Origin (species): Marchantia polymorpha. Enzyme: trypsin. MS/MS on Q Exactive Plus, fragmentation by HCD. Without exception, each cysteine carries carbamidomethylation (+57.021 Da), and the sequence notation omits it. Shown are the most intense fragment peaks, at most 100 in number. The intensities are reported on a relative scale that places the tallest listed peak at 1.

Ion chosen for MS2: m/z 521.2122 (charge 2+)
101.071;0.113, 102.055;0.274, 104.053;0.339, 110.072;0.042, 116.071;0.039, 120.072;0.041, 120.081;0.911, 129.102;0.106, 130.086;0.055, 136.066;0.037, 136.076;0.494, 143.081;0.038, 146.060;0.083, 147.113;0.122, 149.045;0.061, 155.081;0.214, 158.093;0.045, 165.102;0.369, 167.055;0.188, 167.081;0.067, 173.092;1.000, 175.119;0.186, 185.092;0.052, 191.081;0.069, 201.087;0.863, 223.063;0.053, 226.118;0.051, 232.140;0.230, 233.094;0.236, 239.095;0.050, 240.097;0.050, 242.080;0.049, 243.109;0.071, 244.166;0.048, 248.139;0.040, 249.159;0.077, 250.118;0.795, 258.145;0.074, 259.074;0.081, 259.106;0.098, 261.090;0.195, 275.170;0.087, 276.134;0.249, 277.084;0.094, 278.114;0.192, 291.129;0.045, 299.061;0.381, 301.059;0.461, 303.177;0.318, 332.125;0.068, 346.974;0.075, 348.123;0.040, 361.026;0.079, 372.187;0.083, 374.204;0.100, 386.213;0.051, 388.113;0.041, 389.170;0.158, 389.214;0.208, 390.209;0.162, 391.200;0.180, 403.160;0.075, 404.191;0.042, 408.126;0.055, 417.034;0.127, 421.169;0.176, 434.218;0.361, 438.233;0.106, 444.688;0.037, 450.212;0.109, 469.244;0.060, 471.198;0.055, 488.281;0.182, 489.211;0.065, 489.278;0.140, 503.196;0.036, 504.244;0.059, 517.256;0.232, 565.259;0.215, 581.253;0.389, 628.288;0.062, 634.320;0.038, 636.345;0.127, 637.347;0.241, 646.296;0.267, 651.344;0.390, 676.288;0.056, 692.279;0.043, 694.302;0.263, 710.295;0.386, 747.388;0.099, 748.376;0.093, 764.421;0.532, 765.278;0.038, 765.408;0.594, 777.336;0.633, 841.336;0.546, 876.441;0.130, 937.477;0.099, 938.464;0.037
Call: AEMEM(ox)MAGR
Confidence in the match: 50%
Competing matches: AEMEMM(ox)AGR 35%; AEM(ox)EMMAGR 10%
Assigned peaks for the first candidate: 175.119 (y1), 232.140 (y2), 303.177 (y3), 434.218 (y4), 581.253 (y5), 291.129 (y5++), 710.295 (y6), 841.336 (y7), 421.169 (y7++), 201.087 (b2), 332.125 (b3), 158.093 (y1-NH3), 517.256 (y5-CH4SO), 646.296 (y6-CH4SO), 692.279 (y6-H2O), 777.336 (y7-CH4SO), 389.170 (y7-CH4SO++), 173.092 (a2), 489.211 (p-CH4SO++), 408.126 (internal MEM(ox)), 102.055 (imm(E)), 104.053 (imm(M))